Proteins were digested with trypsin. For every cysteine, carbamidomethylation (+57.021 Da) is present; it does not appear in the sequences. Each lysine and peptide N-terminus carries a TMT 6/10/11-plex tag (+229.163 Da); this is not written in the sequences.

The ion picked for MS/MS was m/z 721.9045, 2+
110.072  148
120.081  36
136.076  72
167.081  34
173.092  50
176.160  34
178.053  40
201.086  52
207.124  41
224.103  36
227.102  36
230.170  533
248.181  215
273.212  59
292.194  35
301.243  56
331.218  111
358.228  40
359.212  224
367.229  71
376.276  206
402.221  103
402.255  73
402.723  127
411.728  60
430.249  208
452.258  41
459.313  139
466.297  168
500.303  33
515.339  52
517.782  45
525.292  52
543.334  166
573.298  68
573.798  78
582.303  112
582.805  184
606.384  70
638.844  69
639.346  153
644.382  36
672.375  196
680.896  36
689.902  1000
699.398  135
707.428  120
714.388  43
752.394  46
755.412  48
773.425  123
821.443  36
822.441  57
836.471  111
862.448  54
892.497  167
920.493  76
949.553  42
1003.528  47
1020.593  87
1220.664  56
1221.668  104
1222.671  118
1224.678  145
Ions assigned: {"F immonium": 120.081, "whole tag": 230.170, "a1": 331.218, "b1": 359.212, "y1": 376.276, "a2": 402.255, "b2": 430.249, "y2-CH4SO": 459.313, "a3": 515.339, "b3": 543.334, "y3-CH4SO": 606.384, "a4": 644.382, "b4": 672.375, "parent-CH4SO++": 689.902, "y4-CH4SO": 707.428, "b5-H2O": 755.412, "b5": 773.425, "y5-CH4SO": 836.471, "a6": 892.497, "b6": 920.493, "y6-CH4SO": 949.553, "b7-CH4SO": 1003.528, "y7-CH4SO": 1020.593}
Rank 1: EALETFM(ox)K
Estimated probability: 50%
Not ruled out: EAIETFM(ox)K, 50%
I/L variants: identical fragment masses.
Measured neutral mass: 1441.794 Da